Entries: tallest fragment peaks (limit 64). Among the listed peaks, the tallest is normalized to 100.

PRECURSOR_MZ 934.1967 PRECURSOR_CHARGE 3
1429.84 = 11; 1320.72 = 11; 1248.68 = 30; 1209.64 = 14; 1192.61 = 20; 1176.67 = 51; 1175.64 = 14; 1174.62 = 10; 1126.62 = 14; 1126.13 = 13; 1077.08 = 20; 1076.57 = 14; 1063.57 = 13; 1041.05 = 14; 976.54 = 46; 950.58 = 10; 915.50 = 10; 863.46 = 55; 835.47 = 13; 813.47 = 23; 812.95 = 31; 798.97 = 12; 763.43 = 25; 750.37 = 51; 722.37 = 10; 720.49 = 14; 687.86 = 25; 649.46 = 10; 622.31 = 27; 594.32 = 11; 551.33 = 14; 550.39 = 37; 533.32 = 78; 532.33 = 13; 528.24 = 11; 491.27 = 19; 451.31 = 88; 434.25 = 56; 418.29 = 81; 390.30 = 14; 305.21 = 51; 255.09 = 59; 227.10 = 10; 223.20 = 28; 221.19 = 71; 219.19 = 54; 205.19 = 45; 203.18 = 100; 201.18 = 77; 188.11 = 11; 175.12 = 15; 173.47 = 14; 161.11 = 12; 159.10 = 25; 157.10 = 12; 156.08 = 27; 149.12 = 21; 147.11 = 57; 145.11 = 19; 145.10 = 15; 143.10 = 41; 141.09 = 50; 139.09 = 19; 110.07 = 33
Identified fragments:
* 451.31 = y1
* 434.25 = b1
* 863.46 = b5
* 1176.67 = y8
* 750.37 = b4
* 976.54 = b6
* 550.39 = y2
* 812.95 = b9²⁺
* 622.31 = b3
* 1077.08 = b14²⁺ iso1
* 1192.61 = b8
* 491.27 = b2
* 1175.64 = b16²⁺
* 720.49 = y4
* 1076.57 = b14²⁺
* 1041.05 = b13²⁺
* 1063.57 = b7
* 835.47 = a5
* 594.32 = a3
* 649.46 = y3
* 722.37 = a4
* 1174.62 = b8-H2O
* 950.58 = y6
Proposed peptides: {"[iTRAQ8plex]-EGMQLISEK[iTRAQ8plex]PETEAVVK[iTRAQ8plex]": "99%"}
Mods: an iTRAQ 8-plex tag on the N-terminus, an iTRAQ 8-plex tag on K9 and an iTRAQ 8-plex tag on K17
Theoretical neutral mass: 2799.5820 Da
Precursor mass error: -4.9 ppm
Bonds covered: 14 of 16
Order not fixed by the main ion series: P10-E11, T12-E13

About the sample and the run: Sample from Sus scrofa domesticus. The enzyme used for digestion was trypsin. Peptides were fragmented with HCD and the spectra were recorded on Orbitrap Fusion.